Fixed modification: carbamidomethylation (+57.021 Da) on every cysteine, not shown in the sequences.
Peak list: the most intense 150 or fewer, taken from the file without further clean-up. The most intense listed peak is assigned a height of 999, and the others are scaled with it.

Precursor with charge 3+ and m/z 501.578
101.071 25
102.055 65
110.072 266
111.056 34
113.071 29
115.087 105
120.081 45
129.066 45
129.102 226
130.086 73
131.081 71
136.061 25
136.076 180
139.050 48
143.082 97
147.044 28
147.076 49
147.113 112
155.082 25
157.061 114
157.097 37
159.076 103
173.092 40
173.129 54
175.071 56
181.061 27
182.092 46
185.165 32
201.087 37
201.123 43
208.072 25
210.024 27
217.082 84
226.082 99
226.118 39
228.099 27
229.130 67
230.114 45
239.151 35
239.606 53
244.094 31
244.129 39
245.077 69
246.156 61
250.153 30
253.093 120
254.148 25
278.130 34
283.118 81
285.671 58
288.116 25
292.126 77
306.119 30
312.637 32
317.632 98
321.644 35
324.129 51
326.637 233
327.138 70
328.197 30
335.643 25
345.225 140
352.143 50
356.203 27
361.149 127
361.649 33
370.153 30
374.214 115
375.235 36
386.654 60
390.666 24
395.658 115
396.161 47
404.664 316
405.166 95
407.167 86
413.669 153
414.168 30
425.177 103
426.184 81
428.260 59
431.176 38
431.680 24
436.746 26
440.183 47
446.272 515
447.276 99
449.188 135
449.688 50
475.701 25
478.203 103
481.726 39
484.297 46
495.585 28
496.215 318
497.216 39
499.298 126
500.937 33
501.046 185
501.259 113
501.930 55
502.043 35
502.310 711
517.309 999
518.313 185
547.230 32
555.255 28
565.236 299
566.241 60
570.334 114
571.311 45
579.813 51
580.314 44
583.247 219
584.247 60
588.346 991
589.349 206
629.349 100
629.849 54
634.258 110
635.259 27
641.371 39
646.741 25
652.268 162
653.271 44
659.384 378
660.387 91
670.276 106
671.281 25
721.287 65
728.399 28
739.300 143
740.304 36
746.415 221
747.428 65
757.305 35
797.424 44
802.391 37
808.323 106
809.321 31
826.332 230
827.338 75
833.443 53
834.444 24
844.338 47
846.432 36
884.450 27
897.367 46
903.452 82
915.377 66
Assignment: HDATASSSSAAATVRA
Reliability: 0.99
Alternative assignments: none
Modified residues: none
Intensity explained: 64%
Cleavages seen: 13 of 15
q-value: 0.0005
Source protein: Protein bassoon (BSN, Q9UPA5)
Taxon: Homo sapiens
Termini: one end was not made by the enzyme
Residues the ladder does not order: H1-D2, R15-A16
Peak labels: 110.072 -> imm(H); 115.087 -> AA-CO internal; 131.081 -> AS-CO internal; 143.082 -> AA internal; 147.076 -> SS-CO internal; 155.082 -> AT-H2O internal; 157.061 -> SS-H2O internal; 159.076 -> AS internal; 173.092 -> AT internal; 173.129 -> TV-CO internal; 175.071 -> SS internal; 201.123 -> TV internal; 226.118 -> ATA-H2O internal; 229.130 -> y2-NH3; 230.114 -> SAA internal; 239.606 -> b5-H2O^2; 244.129 -> ATA internal; 246.156 -> y2; 250.153 -> y5-H2O^2; 253.093 -> b2; 283.118 -> b6-H2O^2; 285.671 -> y6-H2O^2; 288.116 -> DAT internal; 292.126 -> b6^2; 306.119 -> b3-H2O; 324.129 -> b3; 326.637 -> b7-H2O^2; 327.138 -> b7-H2O^2+i; 328.197 -> y3-NH3; 335.643 -> b7^2; 345.225 -> y3; 370.153 -> b8-H2O^2; 407.167 -> b4-H2O; 413.669 -> b9-H2O^2; 414.168 -> b9-H2O^2+i; 425.177 -> b4; 428.260 -> y4-H2O; 446.272 -> y4; 447.276 -> y4+i; 449.188 -> b10-H2O^2; 449.688 -> b10-H2O^2+i; 478.203 -> b5-H2O; 496.215 -> b5; 497.216 -> b5+i; 499.298 -> y5-H2O; 517.309 -> y5; 518.313 -> y5+i; 555.255 -> a6; 565.236 -> b6-H2O; 566.241 -> b6-H2O+i; 570.334 -> y6-H2O; 583.247 -> b6; 584.247 -> b6+i; 588.346 -> y6; 589.349 -> y6+i; 641.371 -> y7-H2O; 652.268 -> b7-H2O; 653.271 -> b7-H2O+i; 659.384 -> y7; 660.387 -> y7+i; 670.276 -> b7; 671.281 -> b7+i; 728.399 -> y8-H2O; 739.300 -> b8-H2O; 740.304 -> b8-H2O+i; 746.415 -> y8; 757.305 -> b8; 826.332 -> b9-H2O; 827.338 -> b9-H2O+i; 833.443 -> y9; 834.444 -> y9+i; 844.338 -> b9; 897.367 -> b10-H2O; 903.452 -> y10-NH3; 915.377 -> b10

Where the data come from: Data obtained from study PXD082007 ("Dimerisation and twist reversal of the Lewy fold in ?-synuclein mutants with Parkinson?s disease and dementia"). Organism of origin: Homo sapiens. Sample details: material: brain; extract: sarkosyl-insoluble fraction; clinical group: Parkinson's disease; method: label-free LC-MS/MS, Q Exactive Plus. Cleaved with trypsin. Tandem mass spectra were obtained by HCD.